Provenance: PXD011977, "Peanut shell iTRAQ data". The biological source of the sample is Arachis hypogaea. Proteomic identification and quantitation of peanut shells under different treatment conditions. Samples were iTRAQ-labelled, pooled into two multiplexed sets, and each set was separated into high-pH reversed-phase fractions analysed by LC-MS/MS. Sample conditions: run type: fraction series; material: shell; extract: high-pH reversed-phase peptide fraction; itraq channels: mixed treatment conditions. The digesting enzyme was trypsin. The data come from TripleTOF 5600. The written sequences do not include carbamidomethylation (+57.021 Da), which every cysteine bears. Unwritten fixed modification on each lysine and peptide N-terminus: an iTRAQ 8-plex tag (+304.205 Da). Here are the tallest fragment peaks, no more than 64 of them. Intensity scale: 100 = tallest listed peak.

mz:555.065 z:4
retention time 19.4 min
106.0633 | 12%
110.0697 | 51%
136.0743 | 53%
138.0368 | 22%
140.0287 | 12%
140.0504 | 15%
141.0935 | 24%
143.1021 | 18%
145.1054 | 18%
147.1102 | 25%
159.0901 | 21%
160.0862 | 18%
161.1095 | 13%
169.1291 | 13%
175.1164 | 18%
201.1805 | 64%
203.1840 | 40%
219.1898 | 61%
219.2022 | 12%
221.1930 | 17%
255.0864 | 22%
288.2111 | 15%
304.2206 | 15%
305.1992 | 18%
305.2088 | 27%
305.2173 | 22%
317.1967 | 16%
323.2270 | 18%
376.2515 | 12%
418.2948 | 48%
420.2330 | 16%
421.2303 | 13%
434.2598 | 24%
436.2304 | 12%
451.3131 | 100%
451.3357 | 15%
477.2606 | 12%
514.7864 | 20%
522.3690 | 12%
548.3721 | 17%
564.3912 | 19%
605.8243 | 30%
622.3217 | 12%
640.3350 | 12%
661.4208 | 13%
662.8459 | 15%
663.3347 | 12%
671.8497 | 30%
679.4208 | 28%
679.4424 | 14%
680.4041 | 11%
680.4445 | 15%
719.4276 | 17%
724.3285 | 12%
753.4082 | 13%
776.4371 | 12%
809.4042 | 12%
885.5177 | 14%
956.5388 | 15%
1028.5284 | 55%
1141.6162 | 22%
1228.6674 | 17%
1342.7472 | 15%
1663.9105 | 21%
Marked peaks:
110.0697: Imm-H
305.2088: whole tag
418.2948: b1
451.3131: y1
564.3912: y2
605.8243: b9-H2O²⁺
661.4208: y3-H2O
662.8459: b10-H2O²⁺
663.3347: b10-NH3²⁺
671.8497: b10²⁺
679.4208: y3
719.4276: b4
776.4371: b5
1028.5284: b7
1141.6162: b8
1228.6674: b9
First choice: LATEGHDLSNPVDLK 0.99
Modifications: only the fixed ones
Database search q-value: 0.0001
Measured neutral mass: 2216.231 Da
Residues whose order the peaks leave open: A2-E4, H6-D7, P11-V12